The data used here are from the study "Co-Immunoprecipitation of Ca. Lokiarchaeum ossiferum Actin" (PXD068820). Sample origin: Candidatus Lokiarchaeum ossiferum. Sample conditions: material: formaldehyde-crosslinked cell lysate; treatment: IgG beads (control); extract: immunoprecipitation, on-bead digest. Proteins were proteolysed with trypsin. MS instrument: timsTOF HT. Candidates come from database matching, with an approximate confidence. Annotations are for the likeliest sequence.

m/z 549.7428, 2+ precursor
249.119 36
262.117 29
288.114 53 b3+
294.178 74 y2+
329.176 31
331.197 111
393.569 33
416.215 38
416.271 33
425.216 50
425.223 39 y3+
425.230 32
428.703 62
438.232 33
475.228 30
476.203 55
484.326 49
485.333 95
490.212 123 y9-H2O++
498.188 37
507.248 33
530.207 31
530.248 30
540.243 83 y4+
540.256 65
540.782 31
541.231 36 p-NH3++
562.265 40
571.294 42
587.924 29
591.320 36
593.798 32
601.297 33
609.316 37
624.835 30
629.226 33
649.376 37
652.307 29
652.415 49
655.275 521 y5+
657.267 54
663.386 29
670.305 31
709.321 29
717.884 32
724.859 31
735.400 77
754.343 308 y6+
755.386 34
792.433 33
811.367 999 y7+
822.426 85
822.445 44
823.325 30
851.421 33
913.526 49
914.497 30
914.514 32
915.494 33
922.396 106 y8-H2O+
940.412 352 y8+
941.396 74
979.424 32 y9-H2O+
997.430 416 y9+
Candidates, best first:
  TGEGVDDMFK, firm
PTMs: none; Elemental formula: C46H71N11O18S; Calculated mass: 1097.4699 Da; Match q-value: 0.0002; Source protein: GTP-binding protein (NEF87_002033, A0ABY6HQG9); Position in protein: 294-303; Taxon: Candidatus Lokiarchaeum; Measured neutral mass: 1097.471 Da